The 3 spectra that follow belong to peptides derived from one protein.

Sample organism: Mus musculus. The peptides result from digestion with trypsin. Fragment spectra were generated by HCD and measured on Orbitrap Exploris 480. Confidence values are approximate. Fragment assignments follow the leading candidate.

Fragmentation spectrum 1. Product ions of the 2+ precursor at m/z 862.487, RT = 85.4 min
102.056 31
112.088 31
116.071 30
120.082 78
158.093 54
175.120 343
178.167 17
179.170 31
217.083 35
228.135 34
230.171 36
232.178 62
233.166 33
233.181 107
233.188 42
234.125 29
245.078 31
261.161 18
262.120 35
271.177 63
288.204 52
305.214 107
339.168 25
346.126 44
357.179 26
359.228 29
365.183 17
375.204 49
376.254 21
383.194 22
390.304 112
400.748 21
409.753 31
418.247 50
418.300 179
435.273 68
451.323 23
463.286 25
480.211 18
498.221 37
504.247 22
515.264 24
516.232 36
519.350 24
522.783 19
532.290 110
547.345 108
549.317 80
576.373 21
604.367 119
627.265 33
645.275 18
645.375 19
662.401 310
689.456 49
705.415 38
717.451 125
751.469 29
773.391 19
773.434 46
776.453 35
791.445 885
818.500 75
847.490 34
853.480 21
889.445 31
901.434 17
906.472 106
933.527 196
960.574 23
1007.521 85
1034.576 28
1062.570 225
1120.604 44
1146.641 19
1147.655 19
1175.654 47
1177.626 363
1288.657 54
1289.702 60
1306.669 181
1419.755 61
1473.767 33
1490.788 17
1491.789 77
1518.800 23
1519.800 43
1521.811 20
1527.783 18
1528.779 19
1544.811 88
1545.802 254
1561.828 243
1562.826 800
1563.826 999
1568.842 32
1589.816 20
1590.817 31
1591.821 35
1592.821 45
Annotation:
mz,ion
102.056,immonium E
112.088,immonium R-NH3
120.082,immonium F
158.093,y1-NH3
175.120,y1
217.083,internal-TD
228.135,internal-IN
233.166,internal-FL-CO
234.125,internal-NF-CO
245.078,internal-DE
261.161,internal-FL
262.120,internal-NF
271.177,y2-NH3
288.204,y2
305.214,tag ion
339.168,internal-EIN-H2O
346.126,internal-TDE
357.179,internal-EIN
375.204,internal-INF
390.304,a1
418.247,y3-NH3
418.300,b1
435.273,y3
504.247,internal-EINF
519.350,a2
532.290,y4-NH3
547.345,b2
549.317,y4
576.373,a3
604.367,b3
645.375,y5-NH3
662.401,y5
689.456,a4
717.451,b4
773.434,y6-H2O
791.445,y6
818.500,b5
853.480,precursor-H2O^2
889.445,y7-NH3
906.472,y7
933.527,b6
1007.521,y8
1034.576,a7
1062.570,b7
1120.604,y9
1147.655,a8
1175.654,b8
1177.626,y10
1288.657,y11-H2O
1289.702,b9
1306.669,y11
Best candidate: [+304.2071]-LEGLTDEINFLR - almost certain

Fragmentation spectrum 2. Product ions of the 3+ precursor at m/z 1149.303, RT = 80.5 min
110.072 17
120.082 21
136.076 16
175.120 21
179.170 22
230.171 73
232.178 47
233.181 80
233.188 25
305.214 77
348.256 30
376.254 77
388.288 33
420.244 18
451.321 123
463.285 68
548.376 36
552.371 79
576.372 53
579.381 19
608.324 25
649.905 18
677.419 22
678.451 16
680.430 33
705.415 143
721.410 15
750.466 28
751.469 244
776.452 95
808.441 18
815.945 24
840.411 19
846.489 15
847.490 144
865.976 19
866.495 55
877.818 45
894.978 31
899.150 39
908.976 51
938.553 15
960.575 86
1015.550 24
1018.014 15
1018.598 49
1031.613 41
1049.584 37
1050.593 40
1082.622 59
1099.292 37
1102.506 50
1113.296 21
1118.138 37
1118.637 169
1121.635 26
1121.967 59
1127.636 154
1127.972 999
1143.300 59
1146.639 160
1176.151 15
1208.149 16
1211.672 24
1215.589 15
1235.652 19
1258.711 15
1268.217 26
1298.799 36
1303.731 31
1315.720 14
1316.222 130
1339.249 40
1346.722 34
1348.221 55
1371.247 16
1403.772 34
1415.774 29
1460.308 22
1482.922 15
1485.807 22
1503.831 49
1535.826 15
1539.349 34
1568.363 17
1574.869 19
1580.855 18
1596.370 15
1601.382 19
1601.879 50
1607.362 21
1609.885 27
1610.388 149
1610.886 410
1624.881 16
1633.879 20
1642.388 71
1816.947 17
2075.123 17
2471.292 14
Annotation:
mz,ion
305.214,tag ion
348.256,a1
376.254,b1
451.321,y1
463.285,b2
548.376,a3
552.371,y2
576.372,b3
649.905,y6^2
677.419,a4
680.430,y3
705.415,b4
751.469,y4
776.452,b5
815.945,b13^2
847.490,b6
866.495,y5
908.976,b15^2
960.575,b7
1018.014,b17^2
1018.598,y13-CH4SO^2
1031.613,b8
1050.593,y13^2
1118.637,a9
1127.972,precursor-CH4SO^3
1143.300,precursor-H2O^3
1146.639,b9
1176.151,y16-CH4SO^2
1208.149,y16^2
1298.799,y6
1339.249,y20-CH4SO^2
1346.722,b11
1348.221,b20^2
1371.247,y20^2
1482.922,y8
1503.831,y23-CH4SO^2
1535.826,y23^2
1816.947,b15
Best candidate: [+304.2071]-ASLEAAIADAEQRGEM[+15.9949]AIK[+304.2071]DAQTK[+304.2071] - almost certain

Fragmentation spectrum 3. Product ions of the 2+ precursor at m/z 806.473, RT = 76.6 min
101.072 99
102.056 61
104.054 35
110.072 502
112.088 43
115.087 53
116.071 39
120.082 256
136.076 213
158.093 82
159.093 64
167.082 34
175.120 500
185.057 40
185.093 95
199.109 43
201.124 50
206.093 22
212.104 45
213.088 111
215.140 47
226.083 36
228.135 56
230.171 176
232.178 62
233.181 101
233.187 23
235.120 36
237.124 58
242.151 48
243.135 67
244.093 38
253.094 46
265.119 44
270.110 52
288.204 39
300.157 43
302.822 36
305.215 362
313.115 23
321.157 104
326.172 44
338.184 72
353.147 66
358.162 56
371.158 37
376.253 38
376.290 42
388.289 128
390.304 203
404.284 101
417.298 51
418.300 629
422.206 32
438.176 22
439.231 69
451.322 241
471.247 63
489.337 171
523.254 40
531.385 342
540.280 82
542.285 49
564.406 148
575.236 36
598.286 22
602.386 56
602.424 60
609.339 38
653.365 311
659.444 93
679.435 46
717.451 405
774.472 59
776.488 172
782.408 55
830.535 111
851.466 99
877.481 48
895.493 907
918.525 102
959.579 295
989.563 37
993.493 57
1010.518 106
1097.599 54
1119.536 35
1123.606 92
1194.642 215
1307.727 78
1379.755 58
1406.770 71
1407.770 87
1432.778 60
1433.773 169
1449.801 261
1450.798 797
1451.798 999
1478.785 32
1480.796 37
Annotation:
mz,ion
102.056,immonium E
112.088,immonium R-NH3
136.076,immonium Y
158.093,y1-NH3
175.120,y1
300.157,internal-ALD
305.215,tag ion
321.157,y2-NH3
338.184,y2
358.162,internal-DIE
390.304,a1
418.300,b1
422.206,y3-NH3
439.231,y3
471.247,internal-LDIE
489.337,b2
523.254,y4-NH3
540.280,y4
602.424,b3
653.365,y5
717.451,b4
782.408,y6
830.535,b5
877.481,y7-H2O
895.493,y7
959.579,b6
993.493,y8-NH3
1010.518,y8
1123.606,y9
1194.642,y10
Best candidate: [+304.2071]-LALDIEITTYR - almost certain

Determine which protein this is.
Keratin, type II cytoskeletal 8 (Krt8, P11679).

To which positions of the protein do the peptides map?
LEGLTDEINFLR (220-231), ASLEAAIADAEQRGEMAIKDAQTK (335-358), LALDIEITTYR (388-398).

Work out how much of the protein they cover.
10% of the protein: 47 of 490 residues.